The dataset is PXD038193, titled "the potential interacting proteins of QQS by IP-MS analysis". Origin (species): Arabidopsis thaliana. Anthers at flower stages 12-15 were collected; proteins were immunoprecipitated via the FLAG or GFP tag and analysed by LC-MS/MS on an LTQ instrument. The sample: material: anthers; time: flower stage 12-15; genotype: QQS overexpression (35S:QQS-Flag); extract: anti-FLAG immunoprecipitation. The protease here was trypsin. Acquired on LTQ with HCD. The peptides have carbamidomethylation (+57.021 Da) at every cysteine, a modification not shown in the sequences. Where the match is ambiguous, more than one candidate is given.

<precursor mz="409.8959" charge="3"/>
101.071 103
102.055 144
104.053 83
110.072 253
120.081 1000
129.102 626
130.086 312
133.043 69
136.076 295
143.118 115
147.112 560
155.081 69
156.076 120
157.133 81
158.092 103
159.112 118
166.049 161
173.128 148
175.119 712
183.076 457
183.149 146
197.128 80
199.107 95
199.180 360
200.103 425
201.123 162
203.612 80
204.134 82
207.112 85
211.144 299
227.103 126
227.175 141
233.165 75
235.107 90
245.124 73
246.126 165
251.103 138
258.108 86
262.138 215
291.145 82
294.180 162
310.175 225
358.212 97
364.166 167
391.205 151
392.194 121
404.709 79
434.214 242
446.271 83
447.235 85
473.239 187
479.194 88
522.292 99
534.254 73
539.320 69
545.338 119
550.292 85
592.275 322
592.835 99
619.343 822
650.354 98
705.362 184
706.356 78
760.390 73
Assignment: KPEIALEHYK (prob. 99%)
Molecular formula: C57H90N14O16; Theoretical neutral mass: 1226.6659 Da; Precursor mass error: -0.0 ppm; Matched intensity: 23%; Cleavages seen: 6 of 9; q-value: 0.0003; Measured neutral mass: 1226.666 Da; Order taken from the database: P2-I4, L6-E7
Ion assignments:
101.071 103 ?
102.055 144 immonium E
104.053 83 ?
110.072 253 immonium H
120.081 1000 ?
129.102 626 y1-H2O
130.086 312 y1-NH3
133.043 69 ?
136.076 295 immonium Y
143.118 115 ?
147.112 560 y1
155.081 69 ?
156.076 120 ?
157.133 81 ?
158.092 103 ?
159.112 118 ?
166.049 161 ?
173.128 148 ?
175.119 712 ?
183.076 457 ?
183.149 146 ?
197.128 80 ?
199.107 95 ?
199.180 360 ?
200.103 425 ?
201.123 162 ?
203.612 80 ?
204.134 82 ?
207.112 85 ?
211.144 299 ?
227.103 126 ?
227.175 141 ?
233.165 75 ?
235.107 90 ?
245.124 73 ?
246.126 165 ?
251.103 138 ?
258.108 86 ?
262.138 215 ?
291.145 82 ?
294.180 162 ?
310.175 225 y2
358.212 97 ?
364.166 167 ?
391.205 151 ?
392.194 121 ?
404.709 79 ?
434.214 242 ?
446.271 83 ?
447.235 85 y3
473.239 187 ?
479.194 88 ?
522.292 99 b5-NH3
534.254 73 ?
539.320 69 b5
545.338 119 ?
550.292 85 y9++
592.275 322 ?
592.835 99 ?
619.343 822 ?
650.354 98 ?
705.362 184 ?
706.356 78 ?
760.390 73 y6